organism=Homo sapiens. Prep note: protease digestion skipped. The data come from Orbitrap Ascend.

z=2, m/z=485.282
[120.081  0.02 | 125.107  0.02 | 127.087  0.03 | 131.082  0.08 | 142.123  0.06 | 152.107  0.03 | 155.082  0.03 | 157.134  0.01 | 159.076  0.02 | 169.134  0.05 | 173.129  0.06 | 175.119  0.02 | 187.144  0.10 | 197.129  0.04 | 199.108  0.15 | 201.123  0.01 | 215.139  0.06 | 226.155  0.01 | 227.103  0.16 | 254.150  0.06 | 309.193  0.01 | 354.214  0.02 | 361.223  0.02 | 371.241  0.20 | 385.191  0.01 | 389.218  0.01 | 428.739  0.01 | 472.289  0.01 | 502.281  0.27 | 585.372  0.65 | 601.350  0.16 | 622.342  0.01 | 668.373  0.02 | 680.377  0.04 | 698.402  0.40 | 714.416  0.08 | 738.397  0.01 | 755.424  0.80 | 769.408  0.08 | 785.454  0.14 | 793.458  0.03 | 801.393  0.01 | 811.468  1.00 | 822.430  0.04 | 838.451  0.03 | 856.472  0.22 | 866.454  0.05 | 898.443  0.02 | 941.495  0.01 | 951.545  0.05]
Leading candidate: LTGPVMPVR
Reliability: 0.99
Formula: C43H76N12O11S | Monoisotopic mass: 968.5477 Da | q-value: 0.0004 | Organism: Homo sapiens | Observed mass: 968.549 Da
Annotation:
127.087,int GP-CO
131.082,int TG-CO
155.082,int GP
159.076,int TG
175.119,y1
187.144,a2
197.129,b2-H2O
215.139,b2
254.150,b3-H2O
354.214,y3-NH3
371.241,y3
385.191,int GPVM
428.739,y8++
502.281,y4
601.350,y5
698.402,y6
738.397,y7-NH3
755.424,y7
856.472,y8